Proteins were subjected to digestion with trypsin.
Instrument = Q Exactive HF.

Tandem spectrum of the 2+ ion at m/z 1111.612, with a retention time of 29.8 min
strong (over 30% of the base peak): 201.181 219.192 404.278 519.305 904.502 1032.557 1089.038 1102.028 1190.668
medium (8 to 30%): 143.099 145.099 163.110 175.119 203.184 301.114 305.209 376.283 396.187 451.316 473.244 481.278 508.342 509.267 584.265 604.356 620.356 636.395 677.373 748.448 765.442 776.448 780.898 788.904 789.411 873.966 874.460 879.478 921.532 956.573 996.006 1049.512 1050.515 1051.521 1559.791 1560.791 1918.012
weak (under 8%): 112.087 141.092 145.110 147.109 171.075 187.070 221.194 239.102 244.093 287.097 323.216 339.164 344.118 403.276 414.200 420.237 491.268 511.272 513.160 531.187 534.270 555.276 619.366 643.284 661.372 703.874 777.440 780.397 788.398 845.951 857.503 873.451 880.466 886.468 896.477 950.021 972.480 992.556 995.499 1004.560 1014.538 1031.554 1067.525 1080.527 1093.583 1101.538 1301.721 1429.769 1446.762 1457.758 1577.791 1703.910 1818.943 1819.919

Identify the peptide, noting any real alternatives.
  (itraq8)-VDTGVQQPTLNEQGK(itraq8) - 99%

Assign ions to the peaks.
519.305 b2, 404.278 b1, 1032.557 b7, 1190.668 y8, 904.502 b6, 776.448 b5, 677.373 b4, 508.342 y2, 305.209 tag ion, 451.316 y1, 879.478 y5, 636.395 y3, 748.448 a5, 620.356 b3, 765.442 y4, 376.283 a1, 1004.560 a7, 619.366 y3-NH3, 1446.762 y10, 992.556 y6, 1703.910 y13, 1429.769 y10-NH3, 1014.538 b7-H2O, 555.276 PTLNE internal, 1818.943 y14